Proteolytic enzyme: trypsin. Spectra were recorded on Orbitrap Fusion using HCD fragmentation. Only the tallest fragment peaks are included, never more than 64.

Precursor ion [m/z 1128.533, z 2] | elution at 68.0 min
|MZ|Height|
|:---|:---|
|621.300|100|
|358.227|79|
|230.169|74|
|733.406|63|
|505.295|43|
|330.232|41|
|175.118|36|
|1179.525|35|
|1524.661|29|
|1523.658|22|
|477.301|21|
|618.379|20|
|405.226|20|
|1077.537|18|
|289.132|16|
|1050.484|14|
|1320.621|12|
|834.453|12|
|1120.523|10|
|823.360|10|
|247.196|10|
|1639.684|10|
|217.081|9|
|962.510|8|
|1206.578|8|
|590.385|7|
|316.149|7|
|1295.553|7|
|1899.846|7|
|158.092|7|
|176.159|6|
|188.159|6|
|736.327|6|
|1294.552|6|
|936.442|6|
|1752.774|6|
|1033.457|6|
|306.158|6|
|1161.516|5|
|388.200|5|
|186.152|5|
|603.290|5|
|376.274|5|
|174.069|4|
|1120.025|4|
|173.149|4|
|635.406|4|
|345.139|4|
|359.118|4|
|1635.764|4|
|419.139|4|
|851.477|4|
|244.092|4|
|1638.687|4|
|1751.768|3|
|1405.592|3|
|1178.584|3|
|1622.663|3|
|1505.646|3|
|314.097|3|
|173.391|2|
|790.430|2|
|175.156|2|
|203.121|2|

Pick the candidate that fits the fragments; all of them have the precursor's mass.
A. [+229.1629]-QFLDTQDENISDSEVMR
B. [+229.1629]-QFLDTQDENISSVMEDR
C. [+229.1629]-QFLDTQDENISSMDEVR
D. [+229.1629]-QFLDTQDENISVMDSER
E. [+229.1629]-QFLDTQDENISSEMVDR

[+229.1629]-QFLDTQDENISDSEVMR, choice A.

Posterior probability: 0.99
Peak identities: 621.300 (y5), 358.227 (b1), 230.169 (whole tag), 733.406 (b4), 505.295 (b2), 330.232 (a1), 175.118 (y1), 1179.525 (y10), 1524.661 (y13 M+1), 1523.658 (y13), 477.301 (a2), 618.379 (b3), 405.226 (y3), 1077.537 (b7), 289.132 (y2-NH3), 1050.484 (y9), 1320.621 (b9), 834.453 (b5), 1120.523 (prec-NH3++ M+1), 823.360 (y7), 217.081 (DT internal), 962.510 (b6), 1206.578 (b8), 590.385 (a3), 316.149 (ISD internal), 1295.553 (y11 M+1), 158.092 (y1-NH3), 736.327 (y6), 1294.552 (y11), 936.442 (y8), 1752.774 (y15 M+1), 1033.457 (y9-NH3), 306.158 (y2), 1161.516 (y10-H2O), 388.200 (y3-NH3), 603.290 (y5-H2O), 1120.025 (prec-NH3++), 345.139 (DTQ internal), 359.118 (DEN internal), 1635.764 (b12), 419.139 (SDSE internal), 244.092 (QD internal), 1638.687 (y14), 1751.768 (y15), 1405.592 (y12-NH3), 1178.584 (a8), 1505.646 (y13-H2O)